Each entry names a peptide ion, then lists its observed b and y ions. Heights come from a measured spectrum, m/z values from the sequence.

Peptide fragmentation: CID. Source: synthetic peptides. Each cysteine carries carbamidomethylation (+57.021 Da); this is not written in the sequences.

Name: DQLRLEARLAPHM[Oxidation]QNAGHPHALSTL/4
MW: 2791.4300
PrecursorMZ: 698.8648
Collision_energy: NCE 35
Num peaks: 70
233.150 55 y2
244.093 32 b2
257.143 8 b4 2+
292.496 18 y8 3+
311.503 20 y9 3+
320.182 36 y3
321.184 12 y6 2+
328.186 19 b8 3+
335.182 3 y10 3+
357.177 40 b3
365.880 15 b9 3+
373.196 16 y11 3+
378.206 11 b6 2+
389.560 6 b10 3+
433.266 40 y4
438.240 38 y8 2+
467.597 170 b12 3+
491.775 51 b8 2+
502.270 45 y10 2+
504.303 50 y5
510.581 23 y14 3+
513.278 67 b4
516.609 137 b13 3+
548.317 49 b9 2+
559.291 219 y11 2+
559.295 219 b14 3+
566.611 397 y16 3+
597.309 276 b15 3+
604.305 106 y17 3+
620.988 423 b16 3+
626.362 148 b5
632.362 202 b11 2+
639.995 137 b17 3+
641.362 999 y6
656.339 281 y18 3+
680.018 927 y19 3+
685.682 886 b18 3+
700.891 17 b12 2+
718.032 27 b19 3+
738.414 283 y7
755.405 759 b6
765.368 132 y14 2+
774.409 95 b13 2+
787.398 472 b21 3+
812.761 54 y22 3+
813.894 66 y15 2+
838.438 74 b14 2+
850.455 86 y23 3+
854.103 443 b23 3+
887.786 94 b24 3+
895.460 50 b15 2+
905.954 41 y17 2+
930.979 39 b16 2+
932.495 185 y9
959.489 173 b17 2+
982.543 121 b8
984.005 72 y18 2+
1003.532 76 y10
1019.524 39 y19 2+
1028.019 103 b18 2+
1095.627 22 b9
1117.575 53 y11
1140.587 7 y21 2+
1166.664 8 b10
1180.593 4 b21 2+
1245.633 19 y12
1263.717 6 b11
1280.651 1 b23 2+
1392.669 5 y13
1529.728 1 y14

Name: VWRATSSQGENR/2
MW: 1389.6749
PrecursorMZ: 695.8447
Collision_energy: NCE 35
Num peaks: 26
286.155 102 b2
289.162 495 y2
351.190 2 b6 2+
394.706 14 b7 2+
418.204 20 y3
442.256 219 b3
475.220 122 y9 2+
475.226 122 y4
487.246 10 b9 2+
513.293 56 b4
553.271 98 y10 2+
603.284 100 y5
608.789 29 b11 2+
614.341 118 b5
646.311 103 y11 2+
690.317 108 y6
701.373 34 b6
777.349 207 y7
788.405 79 b7
878.396 298 y8
916.464 263 b8
949.433 709 y9
973.485 92 b9
1102.528 999 b10
1105.534 11 y10
1216.571 207 b11

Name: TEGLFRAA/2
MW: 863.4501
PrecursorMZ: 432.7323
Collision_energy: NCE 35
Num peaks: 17
161.092 16 y2
231.098 472 b2
288.119 97 b3
289.176 11 y5 2+
317.193 80 y3
317.687 80 y6 2+
352.690 15 b6 2+
382.208 11 y7 2+
388.208 97 b7 2+
401.203 240 b4
464.262 462 y4
548.271 20 b5
577.346 63 y5
634.367 999 y6
704.373 41 b6
763.410 12 y7
775.410 6 b7

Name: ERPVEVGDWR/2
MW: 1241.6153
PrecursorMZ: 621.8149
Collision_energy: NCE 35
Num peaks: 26
175.119 4 y1
286.151 37 b2
306.161 1 b5 2+
316.661 1 y5 2+
361.198 956 y2
381.182 1 y6 2+
383.204 2 b3
384.206 1 b7 2+
430.717 1 y7 2+
441.719 6 b8 2+
476.225 6 y3
479.243 10 y8 2+
482.272 7 b4
533.247 10 y4
534.759 7 b9 2+
557.294 144 y9 2+
611.315 28 b5
632.315 29 y5
710.383 7 b6
761.358 11 y6
767.405 6 b7
860.426 2 y7
882.432 999 b8
957.479 122 y8
1068.511 13 b9
1113.580 1 y9

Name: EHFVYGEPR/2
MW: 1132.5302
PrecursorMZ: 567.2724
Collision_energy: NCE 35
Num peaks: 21
175.119 36 y1
257.126 2 b4 2+
267.109 315 b2
272.172 379 y2
311.153 3 y5 2+
401.214 55 y3
414.177 354 b3
431.690 4 b7 2+
434.222 4 y7 2+
458.236 589 y4
480.217 11 b8 2+
502.751 211 y8 2+
513.246 330 b4
621.299 999 y5
676.309 175 b5
720.367 564 y6
733.330 22 b6
862.373 178 b7
867.436 979 y7
959.426 26 b8
1004.495 15 y8

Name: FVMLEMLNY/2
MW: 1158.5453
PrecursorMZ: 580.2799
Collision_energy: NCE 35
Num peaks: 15
182.081 142 y1
247.144 74 b2
296.124 280 y2
378.185 131 b3
409.208 359 y3
491.269 223 b4
540.249 999 y4
620.311 947 b5
669.291 226 y5
751.352 619 b6
782.375 78 y6
864.436 496 b7
913.416 80 y7
978.479 499 b8
1012.484 10 y8

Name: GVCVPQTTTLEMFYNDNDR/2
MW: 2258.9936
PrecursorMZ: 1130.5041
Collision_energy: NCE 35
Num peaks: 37
317.128 15 b3
404.189 33 y3
416.196 80 b4
513.249 2 b5
519.216 44 y4
633.259 164 y5
641.308 25 b6
658.782 2 y10 2+
709.306 7 y11 2+
742.355 29 b7
796.322 381 y6
810.354 3 y13 2+
843.403 54 b8
874.383 4 y14 2+
922.910 967 y15 2+
943.390 372 y7
944.451 111 b9
972.444 218 y16 2+
1052.459 111 y17 2+
1057.535 116 b10
1074.431 366 y8
1101.993 37 y18 2+
1186.577 113 b11
1203.474 363 y9
1316.558 134 y10
1317.618 177 b12
1417.605 222 y11
1464.686 168 b13
1518.653 190 y12
1619.701 136 y13
1627.750 89 b14
1741.792 25 b15
1747.759 29 y14
1844.812 999 y15
1856.819 21 b16
1943.880 31 y16
1970.862 6 b17